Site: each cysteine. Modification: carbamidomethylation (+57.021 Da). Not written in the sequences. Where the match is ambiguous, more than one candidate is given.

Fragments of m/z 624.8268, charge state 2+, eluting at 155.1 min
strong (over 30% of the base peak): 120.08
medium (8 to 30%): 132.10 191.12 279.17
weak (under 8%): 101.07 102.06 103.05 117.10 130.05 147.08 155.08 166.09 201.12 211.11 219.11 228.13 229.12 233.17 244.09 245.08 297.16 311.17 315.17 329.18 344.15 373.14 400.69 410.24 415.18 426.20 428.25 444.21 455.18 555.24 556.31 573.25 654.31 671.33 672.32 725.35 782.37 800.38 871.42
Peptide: VQSLQDEVAFL
Est. probability: 99%
Modifications: none | Elemental formula: C56H89N13O19 | Theoretical neutral mass: 1247.6398 Da | Mass error: -0.6 ppm | Explained intensity: 89% | Bond coverage: 8 of 10 | Species: Homo sapiens | Order not fixed by the main ion series: V1-Q2, V8-A9
Fragment matches:
132.10  y1
279.17  y2
228.13  b2
315.17  b3
428.25  b4
556.31  b5
671.33  b6
800.38  b7
211.11  b2-NH3
297.16  b3-H2O
410.24  b4-H2O
654.31  b6-NH3
782.37  b7-H2O
191.12  int(AF-CO)
201.12  int(SL)
219.11  int(AF)
229.12  int(EV)
244.09  int(QD)
245.08  int(DE)
311.17  int(QSL-H2O)
329.18  int(QSL)
344.15  int(DEV)
373.14  int(QDE)
415.18  int(DEVA)
444.21  int(SLQD)
101.07  Imm-Q
102.06  Imm-E
120.08  Imm-F

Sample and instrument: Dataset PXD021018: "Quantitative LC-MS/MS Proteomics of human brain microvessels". Sample organism: Homo sapiens. Label-free quantitative proteomics of microvessels isolated from human brain samples to measure drug-metabolizing enzymes, transporters and other proteins for use in physiologically based pharmacokinetic models. The samples are individual donor brains. Cleaved with trypsin. Fragmentation by HCD; spectra measured on Q Exactive HF.